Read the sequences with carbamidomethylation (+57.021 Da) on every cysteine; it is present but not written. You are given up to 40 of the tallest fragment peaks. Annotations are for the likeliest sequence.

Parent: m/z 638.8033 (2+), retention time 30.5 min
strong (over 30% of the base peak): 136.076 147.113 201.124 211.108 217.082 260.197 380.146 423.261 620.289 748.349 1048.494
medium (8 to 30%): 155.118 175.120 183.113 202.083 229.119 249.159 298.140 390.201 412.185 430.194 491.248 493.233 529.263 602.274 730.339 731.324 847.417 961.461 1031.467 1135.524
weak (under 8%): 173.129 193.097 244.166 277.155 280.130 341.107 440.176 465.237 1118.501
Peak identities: 147.113 [y1]; 390.201 [y3]; 491.248 [y4]; 620.289 [y5]; 748.349 [y6]; 847.417 [y7]; 961.461 [y8]; 1048.494 [y9]; 1135.524 [y10]; 229.119 [b2]; 430.194 [b4]; 529.263 [b5]; 602.274 [y5-H2O]; 730.339 [y6-H2O]; 731.324 [y6-NH3]; 1031.467 [y9-NH3]; 1118.501 [y10-NH3]; 211.108 [b2-H2O]; 298.140 [b3-H2O]; 412.185 [b4-H2O]; 201.124 [a2]; 202.083 [internal SN]
Best candidate: (ac)-VSSNVQETNEK [very likely, 90%]
Modified residues: acetylation on the N-terminus | Calculated monoisotopic mass: 1275.5943 Da | Bonds covered: 9 of 10 | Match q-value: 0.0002 | Neutral mass: 1275.592 Da | Residues whose order the peaks leave open: N9-E10

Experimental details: The sample originates from Bombyx mori. Experimental condition: material: whole animal; time: pupa, day 3 post-pupation; stage: pupa. For digestion, trypsin was used. Mass spectrometer: Orbitrap Exploris 480. Fragmentation method: HCD.